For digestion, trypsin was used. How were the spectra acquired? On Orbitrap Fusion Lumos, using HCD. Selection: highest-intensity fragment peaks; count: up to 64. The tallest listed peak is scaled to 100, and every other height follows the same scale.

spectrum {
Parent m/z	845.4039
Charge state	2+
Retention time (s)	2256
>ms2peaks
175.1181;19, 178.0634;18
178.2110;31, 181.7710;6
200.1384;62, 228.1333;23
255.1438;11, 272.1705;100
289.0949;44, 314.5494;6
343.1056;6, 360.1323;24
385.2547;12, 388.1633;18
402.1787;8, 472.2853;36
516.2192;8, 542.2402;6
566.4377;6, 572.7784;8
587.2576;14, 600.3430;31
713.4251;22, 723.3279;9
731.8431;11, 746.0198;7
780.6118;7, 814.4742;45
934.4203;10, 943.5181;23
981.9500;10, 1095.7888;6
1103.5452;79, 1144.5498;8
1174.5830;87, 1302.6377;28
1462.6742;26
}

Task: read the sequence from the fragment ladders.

The precursor appears at m/z 845.4039 with charge 2+; its neutral mass is 1688.793 Da.

y ladder as read from the C-terminus, with water plus a proton (19.018) as the base:
y1 175.1181: +156.1003 = R
y2 272.1705: +97.0524 = P
y3 385.2547: +113.0842 = L/I
y4 472.2853: +87.0306 = S
y5 600.3430: +128.0577 = Q
y6 713.4251: +113.0821 = L/I
y7 814.4742: +101.0491 = T
y8 943.5181: +129.0439 = E
y9 1103.5452: +160.0271 = C(+57.02)
y10 1174.5830: +71.0378 = A
y11 1302.6377: +128.0547 = Q
y12 1462.6742: +160.0365 = C(+57.02)
MH+ minus the last y ion: 227.13 = maybe A + R, or L/I + N, or Q + V; order not shown

The b ladder begins at 1.007 (a proton) and is read from the N-terminus:
b2 228.1333: +227.1260 = maybe A + R, or L/I + N, or Q + V; order not shown
b3 388.1633: +160.0300 = C(+57.02)
b4 516.2192: +128.0559 = Q
b5 587.2576: +71.0384 = A

Putting the steps together: <227.1260>C[Carbamidomethyl]QAC[Carbamidomethyl]ETLQSLPR. This is not a full sequence. Each L may be isoleucine.

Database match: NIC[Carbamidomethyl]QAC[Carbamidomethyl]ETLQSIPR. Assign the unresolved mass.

227.1260: NI, 227.127 by calculation
The peptide's calculated mass is 1688.797 Da.

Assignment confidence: 99%
Fragment assignments: 272.1705 is y2 | 1174.5830 is y10 | 1103.5452 is y9 | 200.1384 is a2 | 814.4742 is y7 | 289.0949 is int C[Carbamidomethyl]Q | 472.2853 is y4 | 600.3430 is y5 | 1302.6377 is y11 | 1462.6742 is y12 | 360.1323 is int C[Carbamidomethyl]QA | 943.5181 is y8 | 228.1333 is b2 | 713.4251 is y6 | 175.1181 is y1 | 388.1633 is b3 | 587.2576 is b5 | 385.2547 is y3 | 731.8431 is y12^2+ | 255.1438 is y2-17 | 723.3279 is y12-17^2+ | 516.2192 is b4 | 402.1787 is int IC[Carbamidomethyl]Q